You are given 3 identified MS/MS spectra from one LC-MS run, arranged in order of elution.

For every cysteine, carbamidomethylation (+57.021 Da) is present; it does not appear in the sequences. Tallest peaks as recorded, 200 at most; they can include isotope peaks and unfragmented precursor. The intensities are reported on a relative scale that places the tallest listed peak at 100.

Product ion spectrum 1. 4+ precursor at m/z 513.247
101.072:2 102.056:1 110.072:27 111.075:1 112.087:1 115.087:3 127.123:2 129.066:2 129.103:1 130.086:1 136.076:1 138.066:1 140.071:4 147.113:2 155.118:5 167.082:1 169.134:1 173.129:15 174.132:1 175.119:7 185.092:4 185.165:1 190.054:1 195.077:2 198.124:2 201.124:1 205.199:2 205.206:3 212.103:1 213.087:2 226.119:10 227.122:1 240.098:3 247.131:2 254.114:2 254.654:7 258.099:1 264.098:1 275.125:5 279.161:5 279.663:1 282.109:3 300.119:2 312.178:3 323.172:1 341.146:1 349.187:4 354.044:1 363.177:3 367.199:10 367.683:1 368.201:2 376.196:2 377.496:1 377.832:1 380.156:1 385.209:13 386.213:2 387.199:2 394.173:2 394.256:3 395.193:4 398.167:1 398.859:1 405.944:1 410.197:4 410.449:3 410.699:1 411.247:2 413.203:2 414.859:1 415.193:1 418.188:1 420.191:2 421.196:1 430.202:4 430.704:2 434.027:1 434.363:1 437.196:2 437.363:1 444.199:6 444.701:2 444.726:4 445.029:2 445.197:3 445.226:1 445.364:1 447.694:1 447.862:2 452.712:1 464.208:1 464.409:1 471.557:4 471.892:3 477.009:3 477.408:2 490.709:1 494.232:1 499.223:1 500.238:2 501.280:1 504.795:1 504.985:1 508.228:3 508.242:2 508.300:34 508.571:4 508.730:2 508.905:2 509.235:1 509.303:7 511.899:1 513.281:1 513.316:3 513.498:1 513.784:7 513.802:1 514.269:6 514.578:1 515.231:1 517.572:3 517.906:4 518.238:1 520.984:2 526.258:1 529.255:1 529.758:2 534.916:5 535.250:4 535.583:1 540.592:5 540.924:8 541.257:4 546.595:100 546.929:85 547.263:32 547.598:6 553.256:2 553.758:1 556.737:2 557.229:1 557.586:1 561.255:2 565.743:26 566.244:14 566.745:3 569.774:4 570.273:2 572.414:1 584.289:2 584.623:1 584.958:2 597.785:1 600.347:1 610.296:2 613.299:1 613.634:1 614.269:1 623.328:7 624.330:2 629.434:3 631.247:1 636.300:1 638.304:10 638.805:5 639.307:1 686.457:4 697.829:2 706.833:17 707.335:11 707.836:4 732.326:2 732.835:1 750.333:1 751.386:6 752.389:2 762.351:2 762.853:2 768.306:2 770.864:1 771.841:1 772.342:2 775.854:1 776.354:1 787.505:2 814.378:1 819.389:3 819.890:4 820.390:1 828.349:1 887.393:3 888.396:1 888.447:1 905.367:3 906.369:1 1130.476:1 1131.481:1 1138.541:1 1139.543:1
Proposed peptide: (pyro)-QTSIPQHHSYHQDPVHR
Conf.: 0.99
Mods: cyclisation to pyroglutamate on the N-terminus; Intensity explained: 60%; Bond coverage: 14 of 16; Measured neutral mass: 2048.959 Da
Annotated peaks:
- y13 3+, 546.60
- y13 3+ 13C, 546.93
- y4, 508.30
- y13 3+ 13C2, 547.26
- H immonium, 110.07
- y11 2+, 706.83
- int(SI-CO), 173.13
- a4, 385.21
- y11 2+ 13C, 707.34
- int(PQ), 226.12
- y1, 175.12
- y4 2+, 254.65
- y5, 623.33
- y13 3+ 13C3, 547.60
- y6, 751.39
- int(HH), 275.13
- y13 2+ 13C, 819.89
- b4-H2O, 395.19
- y7 2+, 444.73
- y11 2+ 13C2, 707.84
- y11 3+, 471.56
- y9 2+, 569.77
- a2, 185.09
- y11 3+ 13C, 471.89
- y13 2+, 819.39
- int(PQH), 363.18
- y2, 312.18
- b3-H2O, 282.11
- a4 13C, 386.21
- int(PQ-CO), 198.12
- y5 13C, 624.33
- y9-NH3 2+, 561.26
- b13 2+ 13C, 772.34
- y14 3+, 584.29
- y12-NH3 2+, 762.35
- b9 2+, 500.24
- b3, 300.12
- y6 2+, 376.20
- int(HH-CO), 247.13
- b2-H2O, 195.08
- b2, 213.09
- b4, 413.20
- Q immonium, 101.07
- y3, 411.25
- y12-NH3 2+ 13C, 762.85
- y11-H2O 2+, 697.83
- y6 13C, 752.39
- y14 3+ 13C2, 584.96
- y9 2+ 13C, 570.27
- b13 2+, 771.84
- y9, 1138.54
- R-NH3 immonium, 112.09
- H immonium 13C, 111.08
- Y immonium, 136.08
- y12 2+, 770.86
- int(PQHHSY), 750.33
- int(SI), 201.12
- y13 2+ 13C2, 820.39
- y15 3+, 613.30
- y14 3+ 13C, 584.62
- y7 2+ 13C, 445.23
- y6-NH3 2+, 367.68
- y7, 888.45
- int(SI-CO) 13C, 174.13
- y9 13C, 1139.54
- y8 2+, 526.26
- int(QDP), 341.15
- y15 3+ 13C, 613.63
- int(PQ) 13C, 227.12

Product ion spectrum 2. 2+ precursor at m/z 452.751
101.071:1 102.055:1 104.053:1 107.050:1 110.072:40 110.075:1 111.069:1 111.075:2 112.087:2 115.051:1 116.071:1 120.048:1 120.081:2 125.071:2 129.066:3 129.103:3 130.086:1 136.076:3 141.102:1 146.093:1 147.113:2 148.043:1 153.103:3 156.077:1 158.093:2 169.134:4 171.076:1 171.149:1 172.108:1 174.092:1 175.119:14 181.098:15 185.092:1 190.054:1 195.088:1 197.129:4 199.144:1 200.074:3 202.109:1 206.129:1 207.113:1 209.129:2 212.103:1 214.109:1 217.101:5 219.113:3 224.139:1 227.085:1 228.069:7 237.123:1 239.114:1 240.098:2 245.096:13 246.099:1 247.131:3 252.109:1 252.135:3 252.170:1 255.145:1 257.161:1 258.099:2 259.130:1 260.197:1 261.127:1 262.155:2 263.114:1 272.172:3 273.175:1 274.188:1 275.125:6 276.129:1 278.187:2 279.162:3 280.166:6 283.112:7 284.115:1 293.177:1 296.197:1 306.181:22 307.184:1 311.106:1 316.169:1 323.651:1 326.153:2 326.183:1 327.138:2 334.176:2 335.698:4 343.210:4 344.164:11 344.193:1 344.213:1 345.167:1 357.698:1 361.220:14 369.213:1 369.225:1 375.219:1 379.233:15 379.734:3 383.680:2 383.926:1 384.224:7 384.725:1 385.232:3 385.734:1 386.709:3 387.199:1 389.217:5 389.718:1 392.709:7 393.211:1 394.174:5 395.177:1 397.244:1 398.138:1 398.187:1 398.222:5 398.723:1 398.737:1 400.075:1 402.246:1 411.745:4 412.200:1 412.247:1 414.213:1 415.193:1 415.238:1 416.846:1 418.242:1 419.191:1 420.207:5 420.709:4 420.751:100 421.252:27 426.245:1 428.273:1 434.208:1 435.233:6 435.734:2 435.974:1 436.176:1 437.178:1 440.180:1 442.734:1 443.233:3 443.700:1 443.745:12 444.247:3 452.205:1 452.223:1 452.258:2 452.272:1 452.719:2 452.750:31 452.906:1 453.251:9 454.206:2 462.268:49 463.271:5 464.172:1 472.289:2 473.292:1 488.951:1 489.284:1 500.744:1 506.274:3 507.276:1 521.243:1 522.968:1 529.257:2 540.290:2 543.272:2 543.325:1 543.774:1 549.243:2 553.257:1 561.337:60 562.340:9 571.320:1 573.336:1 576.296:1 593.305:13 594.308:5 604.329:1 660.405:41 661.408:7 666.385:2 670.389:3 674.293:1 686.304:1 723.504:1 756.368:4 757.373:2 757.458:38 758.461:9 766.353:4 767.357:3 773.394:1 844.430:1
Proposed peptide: M(ox)PVVTSVR
Conf.: 0.99
Mods: oxidation on M1; Intensity explained: 63%; Bond coverage: 7 of 7; Measured neutral mass: 903.487 Da
Annotated peaks:
- parent-CH4SO 2+, 420.75
- y5, 561.34
- y4, 462.27
- y6, 660.41
- y7, 757.46
- parent 2+, 452.75
- parent-CH4SO 2+ 13C, 421.25
- y7 2+, 379.23
- b2-CH4SO, 181.10
- y1, 175.12
- y3, 361.22
- b2, 245.10
- parent-H2O 2+, 443.75
- b3, 344.16
- parent 2+ 13C, 453.25
- y5 13C, 562.34
- y7 13C, 758.46
- y6 13C, 661.41
- b3-CH4SO, 280.17
- a2, 217.10
- y4 13C, 463.27
- y3-H2O, 343.21
- int(PV-CO), 169.13
- int(PV), 197.13
- b4, 443.23
- parent-H2O 2+ 13C, 444.25
- y7 2+ 13C, 379.73
- R-NH3 immonium, 112.09
- b7-CH4SO, 666.39
- y1-NH3, 158.09
- b3-H2O, 326.15
- y2-NH3, 257.16
- int(VV-CO), 171.15
- int(PVV), 296.20
- int(VV), 199.14
- b3 13C, 345.17
- a4, 415.24
- y2, 274.19
- a1, 120.05
- y5-H2O, 543.33
- b2-H2O, 227.09
- y3-NH3, 344.19
- b2 13C, 246.10
- M immonium, 104.05
- a3, 316.17
- y3-H2O 13C, 344.21
- int(PVVT), 397.24

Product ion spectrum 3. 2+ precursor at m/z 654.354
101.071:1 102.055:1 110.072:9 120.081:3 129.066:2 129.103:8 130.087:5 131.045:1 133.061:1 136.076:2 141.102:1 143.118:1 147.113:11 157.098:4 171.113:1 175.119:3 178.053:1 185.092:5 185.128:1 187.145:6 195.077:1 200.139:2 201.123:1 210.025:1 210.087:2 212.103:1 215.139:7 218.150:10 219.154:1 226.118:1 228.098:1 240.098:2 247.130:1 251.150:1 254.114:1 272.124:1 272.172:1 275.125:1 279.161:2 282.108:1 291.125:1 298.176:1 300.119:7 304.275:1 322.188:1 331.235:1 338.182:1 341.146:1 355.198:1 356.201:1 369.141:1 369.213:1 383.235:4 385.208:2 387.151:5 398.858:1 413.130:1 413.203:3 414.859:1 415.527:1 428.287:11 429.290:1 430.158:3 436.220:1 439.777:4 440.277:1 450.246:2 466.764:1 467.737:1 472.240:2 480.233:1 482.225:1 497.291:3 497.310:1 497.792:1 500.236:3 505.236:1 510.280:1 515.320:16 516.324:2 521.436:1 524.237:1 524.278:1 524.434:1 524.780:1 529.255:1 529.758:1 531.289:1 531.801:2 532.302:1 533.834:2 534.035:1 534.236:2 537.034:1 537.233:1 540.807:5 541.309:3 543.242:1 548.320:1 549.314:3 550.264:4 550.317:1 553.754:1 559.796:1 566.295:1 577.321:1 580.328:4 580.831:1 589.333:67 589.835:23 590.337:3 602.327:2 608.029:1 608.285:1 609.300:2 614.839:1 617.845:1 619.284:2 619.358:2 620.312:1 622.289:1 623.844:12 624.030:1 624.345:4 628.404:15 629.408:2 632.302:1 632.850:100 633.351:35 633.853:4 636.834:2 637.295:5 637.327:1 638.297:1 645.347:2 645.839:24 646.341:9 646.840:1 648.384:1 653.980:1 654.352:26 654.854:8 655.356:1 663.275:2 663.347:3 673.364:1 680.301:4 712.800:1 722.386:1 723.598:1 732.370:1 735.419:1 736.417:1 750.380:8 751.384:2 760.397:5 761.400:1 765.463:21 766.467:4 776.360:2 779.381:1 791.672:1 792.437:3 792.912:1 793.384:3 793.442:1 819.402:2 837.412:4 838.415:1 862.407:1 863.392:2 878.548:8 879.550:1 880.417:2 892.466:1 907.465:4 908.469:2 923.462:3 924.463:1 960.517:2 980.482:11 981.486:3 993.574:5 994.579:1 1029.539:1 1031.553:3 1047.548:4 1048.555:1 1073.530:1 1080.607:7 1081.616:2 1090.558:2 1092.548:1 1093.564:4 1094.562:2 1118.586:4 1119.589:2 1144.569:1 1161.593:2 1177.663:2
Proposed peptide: (carb)-SPSDLHISPLAK
Conf.: 0.99
Mods: carbamylation on the N-terminus; Intensity explained: 53%; Bond coverage: 11 of 11; Measured neutral mass: 1306.693 Da
Annotated peaks:
- y11 2+, 589.33
- parent 2+, 654.35
- parent-NH3 2+, 645.84
- y11 2+ 13C, 589.84
- y7, 765.46
- y5, 515.32
- y6, 628.40
- y1, 147.11
- y4, 428.29
- y2, 218.15
- H immonium, 110.07
- parent-NH3 2+ 13C, 646.34
- y8, 878.55
- y1-H2O, 129.10
- parent 2+ 13C, 654.85
- int(PSD), 300.12
- y10, 1080.61
- y10 2+, 540.81
- y9, 993.57
- y1-NH3, 130.09
- int(PS), 185.09
- y7 13C, 766.47
- y8 2+, 439.78
- y11-H2O 2+, 580.33
- y7 2+, 383.24
- b6, 680.30
- int(PSDLH), 550.26
- int(PS-CO), 157.10
- b7, 793.38
- y9 2+, 497.29
- int(PSDLHI), 663.35
- y10 2+ 13C, 541.31
- y11 2+ 13C2, 590.34
- int(PSDL), 413.20
- b4, 430.16
- b8, 880.42
- parent-H2O 2+, 645.35
- y6 13C, 629.41
- b10, 1090.56
- y10 13C, 1081.62
- y10-H2O 2+, 531.80
- y5 13C, 516.32
- b11, 1161.59
- b2-H2O, 210.09
- y11, 1177.66
- y2-H2O, 200.14
- parent 2+ 13C2, 655.36
- int(LH), 251.15
- y9 2+ 13C, 497.79
- y8 13C, 879.55
- parent-NH3 2+ 13C2, 646.84
- b5, 543.24
- int(SPLA), 369.21
- y2-NH3, 201.12
- y8 2+ 13C, 440.28
- y9 13C, 994.58
- b8-H2O, 862.41
- b2, 228.10
- int(ISP), 298.18
- int(HIS), 338.18
- b1, 131.05
- int(PSD-H2O), 282.11
- y11-H2O 2+ 13C, 580.83
- y10-H2O 2+ 13C, 532.30
- y4 13C, 429.29
- y5-H2O, 497.31
- y2 13C, 219.15
- y3, 331.24
- int(LA), 185.13
- b9-H2O 2+, 480.23

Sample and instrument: Species of origin: Homo sapiens. Recorded for this sample: strain: U2OS; material: cells; method: Q Exactive HF; fraction: F2. Proteins were proteolysed with trypsin. Fragment ions were generated by HCD.